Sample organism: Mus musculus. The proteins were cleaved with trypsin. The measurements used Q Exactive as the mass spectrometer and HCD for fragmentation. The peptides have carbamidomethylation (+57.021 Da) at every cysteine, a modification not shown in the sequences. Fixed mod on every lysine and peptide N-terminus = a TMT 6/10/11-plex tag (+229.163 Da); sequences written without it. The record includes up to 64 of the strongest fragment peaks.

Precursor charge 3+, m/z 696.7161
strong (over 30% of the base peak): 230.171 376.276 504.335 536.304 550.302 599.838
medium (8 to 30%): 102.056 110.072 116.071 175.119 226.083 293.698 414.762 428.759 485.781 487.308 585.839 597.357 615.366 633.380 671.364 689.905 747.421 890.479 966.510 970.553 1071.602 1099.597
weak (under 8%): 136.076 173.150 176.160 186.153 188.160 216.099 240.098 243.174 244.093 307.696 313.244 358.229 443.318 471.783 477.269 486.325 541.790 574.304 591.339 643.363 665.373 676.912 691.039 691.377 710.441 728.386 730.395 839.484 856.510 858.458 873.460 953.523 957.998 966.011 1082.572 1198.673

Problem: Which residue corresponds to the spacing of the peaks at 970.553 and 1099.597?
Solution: The match is glutamate (E): gap 129.044, residue mass 129.043.

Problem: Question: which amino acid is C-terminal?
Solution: K, that is, lysine.

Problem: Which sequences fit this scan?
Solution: VRELENEVE[Methyl]NEQK
Probability correct: 0.90

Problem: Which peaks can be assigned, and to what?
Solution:
mz,ion
376.276,y1
504.335,y2
633.380,y3
747.421,y4
890.479,y5
243.174,b2(2+)
307.696,b3(2+)
856.510,b5
428.759,b5(2+)
970.553,b6
485.781,b6(2+)
1099.597,b7
550.302,b7(2+)
1198.673,b8
599.838,b8(2+)
671.364,b9(2+)
728.386,b10(2+)
486.325,y2-18
487.308,y2-17
615.366,y3-18
730.395,y4-17
873.460,y5-17
597.357,b3-17
710.441,b4-17
839.484,b5-17
953.523,b6-17
477.269,b6-17(2+)
1082.572,b7-17
541.790,b7-17(2+)
1071.602,a7
691.039,precursor-17(3+)
216.099,internal-EN-28
226.083,internal-EN-18
244.093,internal-EN
102.056,E immonium
230.171,intact tag
691.377,precursor-17(3+) iso1